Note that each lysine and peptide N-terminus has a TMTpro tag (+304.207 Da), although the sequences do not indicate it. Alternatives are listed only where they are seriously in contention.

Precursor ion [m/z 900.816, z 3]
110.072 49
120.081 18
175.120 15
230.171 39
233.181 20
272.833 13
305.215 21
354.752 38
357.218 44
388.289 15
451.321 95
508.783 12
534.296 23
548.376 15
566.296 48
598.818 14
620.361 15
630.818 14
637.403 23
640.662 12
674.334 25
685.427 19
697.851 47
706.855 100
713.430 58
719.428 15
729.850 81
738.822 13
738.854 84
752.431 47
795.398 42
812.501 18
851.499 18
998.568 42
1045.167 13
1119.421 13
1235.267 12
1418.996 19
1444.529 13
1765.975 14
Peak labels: 110.072 -> immonium H, 120.081 -> immonium F, 305.215 -> whole tag, 357.218 -> b4++, 451.321 -> y1, 508.783 -> b7++, 548.376 -> a3, 566.296 -> b8++, 630.818 -> b9++, 637.403 -> y2, 674.334 -> b10++, 713.430 -> b4, 729.850 -> b11-H2O++, 738.854 -> b11++, 752.431 -> y3, 795.398 -> b12++, 812.501 -> b5, 851.499 -> y4, 998.568 -> y5
Interpretation: AVTHVGM(ox)DESEIIFVDWK
Estimated confidence: firm, 99%
Also possible: none
Theoretical neutral mass: 2699.4126 Da; Share of listed intensity explained: 61%; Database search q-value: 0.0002; Order not fixed by the main ion series: A1-H4, G6-M7

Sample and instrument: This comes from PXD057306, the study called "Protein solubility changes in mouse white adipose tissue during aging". Taxonomy: Mus musculus. The study examines how protein solubility (the insoluble proteome) changes in mouse white adipose tissue with aging. Soluble and insoluble tissue fractions were labeled with 18-plex TMT, pooled into one mix, and analyzed as a series of basic pH reverse phase fractions. Sample conditions: run type: fraction series; material: white adipose tissue; fraction: basic pH reverse phase fraction 34. Proteins were proteolysed with trypsin. Tandem mass spectra were obtained on Q Exactive HF by means of HCD fragmentation.